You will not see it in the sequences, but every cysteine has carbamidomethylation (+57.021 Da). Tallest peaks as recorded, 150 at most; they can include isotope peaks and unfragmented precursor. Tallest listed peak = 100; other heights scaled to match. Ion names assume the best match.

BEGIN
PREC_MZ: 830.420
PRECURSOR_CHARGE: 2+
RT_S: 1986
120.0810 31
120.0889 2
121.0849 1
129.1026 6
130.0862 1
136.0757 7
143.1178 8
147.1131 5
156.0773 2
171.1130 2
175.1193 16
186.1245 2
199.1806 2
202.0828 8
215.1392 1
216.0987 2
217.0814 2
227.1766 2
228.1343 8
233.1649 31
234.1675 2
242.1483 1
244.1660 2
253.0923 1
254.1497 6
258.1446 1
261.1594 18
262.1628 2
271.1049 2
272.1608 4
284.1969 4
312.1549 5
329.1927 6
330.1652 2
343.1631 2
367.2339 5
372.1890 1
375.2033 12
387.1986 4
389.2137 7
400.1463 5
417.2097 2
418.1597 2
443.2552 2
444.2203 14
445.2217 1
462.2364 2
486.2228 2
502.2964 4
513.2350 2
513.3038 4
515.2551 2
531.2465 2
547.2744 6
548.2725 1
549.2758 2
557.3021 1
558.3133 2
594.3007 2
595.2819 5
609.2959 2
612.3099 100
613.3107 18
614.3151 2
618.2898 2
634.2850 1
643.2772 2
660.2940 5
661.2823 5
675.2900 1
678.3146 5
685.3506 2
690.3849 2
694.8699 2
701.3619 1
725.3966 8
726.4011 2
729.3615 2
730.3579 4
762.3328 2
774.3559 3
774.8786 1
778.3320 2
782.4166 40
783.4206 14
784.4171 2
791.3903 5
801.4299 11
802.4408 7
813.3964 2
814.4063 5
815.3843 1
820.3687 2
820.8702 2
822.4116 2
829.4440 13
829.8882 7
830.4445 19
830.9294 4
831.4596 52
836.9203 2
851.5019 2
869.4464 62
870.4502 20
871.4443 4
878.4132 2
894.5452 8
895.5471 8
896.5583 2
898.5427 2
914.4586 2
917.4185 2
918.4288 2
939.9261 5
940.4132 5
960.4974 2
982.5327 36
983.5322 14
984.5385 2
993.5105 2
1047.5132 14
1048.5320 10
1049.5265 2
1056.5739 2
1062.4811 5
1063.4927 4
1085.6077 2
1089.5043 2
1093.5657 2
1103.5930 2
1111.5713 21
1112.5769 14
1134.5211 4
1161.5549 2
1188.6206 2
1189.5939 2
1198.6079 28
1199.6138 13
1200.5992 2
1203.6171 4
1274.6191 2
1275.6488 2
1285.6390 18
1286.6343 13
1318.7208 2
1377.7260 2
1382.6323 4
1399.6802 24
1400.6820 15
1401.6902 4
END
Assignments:
ion	m/z
y1 +R	175.1193
y3 +PD	387.1986
y4 +G	444.2203
y5 +A	515.2551
y6 +P	612.3099
y7 +L	725.3966
y8 +G	782.4166
y9 +S	869.4464
y10 +L	982.5327
y11 +E	1111.5713
y12 +S	1198.6079
y13 +S	1285.6390
y14 +N	1399.6802
b2 +FL	261.1594
b3 +N	375.2033
b4 +S	462.2364
b6 +SE	678.3146
b7 +L	791.3903
b10 +SGL	1048.5320
y6-H2O	594.3007
y6-NH3	595.2819
y11-H2O	1093.5657
b6-H2O	660.2940
b6-NH3	661.2823
b9-NH3	918.4288
a2	233.1649
int GL-CO	143.1178
int GL	171.1130
int NS	202.0828
int SE	217.0814
int LN	228.1343
int LSG	258.1446
int SEL-H2O	312.1549
int SEL	330.1652
int NSSE	418.1597
F immonium	120.0810
F immonium M+1	121.0849
a2 M+1	234.1675
b2 M+1	262.1628
y4 M+1	445.2217
y6 M+1	613.3107
y6 M+2	614.3151
y7 M+1	726.4011
y8 M+1	783.4206
y8 M+2	784.4171
y9 M+1	870.4502
y10 M+1	983.5322
y10 M+2	984.5385
b10 M+1	1049.5265
y11 M+1	1112.5769
y12 M+1	1199.6138
y13 M+1	1286.6343
y14 M+1	1400.6820
y14 M+2	1401.6902
Peptide call: FLNSSELSGLPAGPDR, probability 99%
Modifications: none; Calculated monoisotopic mass: 1658.8264 Da; Bonds covered: 13 of 15; From protein: Elongation factor Ts, mitochondrial (TSFM, P43897); Location: 163-178; Organism: Homo sapiens; Neutral mass: 1658.825 Da

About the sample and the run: The sample material stems from Homo sapiens. Recorded for this sample: run type: fraction series; strain: Hep3B; material: cells; health: hepatocellular carcinoma; method: Q Exactive, data-dependent LC-MS/MS; fraction: fraction 9. MS2 fragmentation method: HCD.